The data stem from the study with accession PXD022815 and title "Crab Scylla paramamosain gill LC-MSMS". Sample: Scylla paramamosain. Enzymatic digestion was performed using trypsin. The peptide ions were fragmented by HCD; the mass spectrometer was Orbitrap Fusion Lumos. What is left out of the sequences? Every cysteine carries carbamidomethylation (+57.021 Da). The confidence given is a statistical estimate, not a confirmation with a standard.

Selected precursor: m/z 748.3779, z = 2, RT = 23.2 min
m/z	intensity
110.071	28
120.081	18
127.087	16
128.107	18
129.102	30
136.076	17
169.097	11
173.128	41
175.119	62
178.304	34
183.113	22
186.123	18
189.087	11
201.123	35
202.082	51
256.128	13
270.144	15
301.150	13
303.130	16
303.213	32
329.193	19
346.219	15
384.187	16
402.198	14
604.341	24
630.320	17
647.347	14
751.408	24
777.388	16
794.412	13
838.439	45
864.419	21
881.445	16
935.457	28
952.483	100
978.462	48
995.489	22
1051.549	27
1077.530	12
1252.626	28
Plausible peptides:
- VTSNVNSFTAEK[Carbamyl]R (confidence 80%)
- other (confidence 20%)
Precursor neutral mass: 1494.741 Da
Fragment matches: 175.12 y1; 346.22 y2; 647.35 y5; 794.41 y6; 881.45 y7; 995.49 y8; 201.12 b2; 402.20 b4; 329.19 y2-17; 630.32 y5-17; 777.39 y6-17; 864.42 y7-17; 978.46 y8-17; 1077.53 y9-17; 183.11 b2-18; 270.14 b3-18; 384.19 b4-18; 173.13 a2; 189.09 int(TS); 202.08 int(SN); 301.15 int(EK[Carbamyl]); 303.13 int(TSN); 120.08 imm F